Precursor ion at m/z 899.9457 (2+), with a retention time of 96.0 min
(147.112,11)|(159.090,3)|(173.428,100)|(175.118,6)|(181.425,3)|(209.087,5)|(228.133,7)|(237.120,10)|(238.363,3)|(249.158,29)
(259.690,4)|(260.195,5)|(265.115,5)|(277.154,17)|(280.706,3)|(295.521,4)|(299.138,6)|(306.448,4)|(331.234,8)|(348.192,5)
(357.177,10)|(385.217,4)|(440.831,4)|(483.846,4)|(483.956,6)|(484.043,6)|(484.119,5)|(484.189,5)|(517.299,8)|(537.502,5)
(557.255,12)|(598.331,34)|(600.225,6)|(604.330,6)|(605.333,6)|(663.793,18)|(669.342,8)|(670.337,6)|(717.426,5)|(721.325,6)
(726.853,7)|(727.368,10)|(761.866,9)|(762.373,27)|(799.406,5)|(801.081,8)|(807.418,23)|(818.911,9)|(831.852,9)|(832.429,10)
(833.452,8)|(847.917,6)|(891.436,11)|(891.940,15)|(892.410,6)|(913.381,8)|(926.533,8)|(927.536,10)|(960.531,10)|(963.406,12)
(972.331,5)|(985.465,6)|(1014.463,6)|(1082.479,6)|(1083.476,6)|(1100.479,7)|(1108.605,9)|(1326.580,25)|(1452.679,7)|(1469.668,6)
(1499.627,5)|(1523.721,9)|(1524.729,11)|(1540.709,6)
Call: YLADNDFKDLSGEALK (very high)
Modifications: none; Theoretical neutral mass: 1797.8785 Da; Explained intensity: 22%; Cleavages seen: 10 of 15; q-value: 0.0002; From protein: F420-0--gamma-glutamyl ligase (ABID13_003784, A0A3E2VPT2); Protein positions: 320-335; Organism: Enterocloster citroniae; Observed mass: 1797.877 Da; Residues the ladder does not order: Y1-L2, D4-F7, G12-E13
Assignments:
- y1, 147.11
- a2, 249.16
- y2, 260.20
- b2, 277.15
- y3, 331.23
- b3, 348.19
- y5, 517.30
- y6, 604.33
- y7, 717.43
- y14^2, 761.87
- y8, 832.43
- precursor-NH3^2, 891.44
- precursor-NH3^2 M+1, 891.94
- y9, 960.53
- b9, 1082.48
- b9 M+1, 1083.48

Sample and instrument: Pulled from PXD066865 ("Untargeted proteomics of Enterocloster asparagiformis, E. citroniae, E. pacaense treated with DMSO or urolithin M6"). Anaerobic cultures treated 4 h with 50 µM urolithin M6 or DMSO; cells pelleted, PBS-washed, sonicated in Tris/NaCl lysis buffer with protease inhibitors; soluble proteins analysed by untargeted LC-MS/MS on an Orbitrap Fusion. Sample details: material: cell lysate; treatment: vehicle (DMSO); time: 4 h. The protease here was trypsin. Instrument = Orbitrap Fusion.